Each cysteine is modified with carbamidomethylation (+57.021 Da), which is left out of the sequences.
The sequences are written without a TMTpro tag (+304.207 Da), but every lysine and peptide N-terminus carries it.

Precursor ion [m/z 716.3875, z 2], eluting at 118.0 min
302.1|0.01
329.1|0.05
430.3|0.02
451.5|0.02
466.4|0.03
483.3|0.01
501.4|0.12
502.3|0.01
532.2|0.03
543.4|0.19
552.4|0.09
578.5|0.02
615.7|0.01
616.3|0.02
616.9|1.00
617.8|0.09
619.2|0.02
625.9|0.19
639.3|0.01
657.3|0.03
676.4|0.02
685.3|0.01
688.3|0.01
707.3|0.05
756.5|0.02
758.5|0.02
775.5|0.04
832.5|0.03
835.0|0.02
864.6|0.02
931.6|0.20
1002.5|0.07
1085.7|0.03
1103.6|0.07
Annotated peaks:
  329.1 y2
  501.4 y4
  657.3 y6
  756.5 y7
  676.4 b3
  775.5 b4
  832.5 b5
  931.6 b6
  1002.5 b7
  1103.6 b8
  639.3 y6-H2O
  758.5 b4-NH3
  1085.7 b8-H2O
  707.3 prec-H2O++
  502.3 y4 iso1
First choice: EEIVGVATFY (near certain)
PTMs: only the fixed ones; Matched intensity: 31%; Cleavages seen: 6 of 9; Precursor neutral mass: 1430.760 Da

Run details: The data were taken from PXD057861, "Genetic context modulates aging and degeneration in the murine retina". The sample originates from Mus musculus. Sample conditions: material: retina; mixed conditions: nine mouse strains at 4, 12 and 18 months, both sexes, plus pooled carrier channel. Enzyme: trypsin. The instrument was Orbitrap Eclipse, and the fragmentation method was CID. The fragment scans are low resolution (about ±0.5 m/z).